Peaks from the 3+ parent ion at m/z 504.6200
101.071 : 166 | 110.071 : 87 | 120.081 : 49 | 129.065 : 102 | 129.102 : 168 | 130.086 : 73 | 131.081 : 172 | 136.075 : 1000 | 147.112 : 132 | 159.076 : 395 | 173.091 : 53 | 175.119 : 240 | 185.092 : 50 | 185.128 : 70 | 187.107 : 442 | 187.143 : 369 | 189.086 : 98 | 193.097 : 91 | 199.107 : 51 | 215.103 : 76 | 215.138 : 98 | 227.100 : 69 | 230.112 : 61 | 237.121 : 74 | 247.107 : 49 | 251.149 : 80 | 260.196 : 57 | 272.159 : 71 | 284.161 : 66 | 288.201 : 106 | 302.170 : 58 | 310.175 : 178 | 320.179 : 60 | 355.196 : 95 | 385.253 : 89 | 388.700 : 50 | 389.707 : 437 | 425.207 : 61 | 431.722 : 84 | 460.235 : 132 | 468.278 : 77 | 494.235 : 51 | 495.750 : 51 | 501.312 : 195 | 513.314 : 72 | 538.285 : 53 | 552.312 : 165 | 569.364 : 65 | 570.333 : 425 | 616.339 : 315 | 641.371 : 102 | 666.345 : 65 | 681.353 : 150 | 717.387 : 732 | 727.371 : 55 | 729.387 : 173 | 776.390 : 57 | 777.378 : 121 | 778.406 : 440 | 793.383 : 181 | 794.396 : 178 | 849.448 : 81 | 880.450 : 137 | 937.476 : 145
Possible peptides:
1. KEIVVSNTAGGAPLR, 90%
Molecular formula: C65H114N20O21
Calculated monoisotopic mass: 1510.8467 Da
Error: -5.7 ppm
Backbone bonds with an ion: 7 of 14
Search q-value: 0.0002
Neutral mass: 1510.838 Da
Stretches of unproven order: K1-V5, S6-T8, G11-A12
Peaks accounted for:
mz,ion
175.12,y1
288.20,y2
385.25,y3
513.31,y5
570.33,y6
641.37,y7
569.36,b5

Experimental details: Cleavage enzyme: trypsin. Fragment ions were generated by HCD.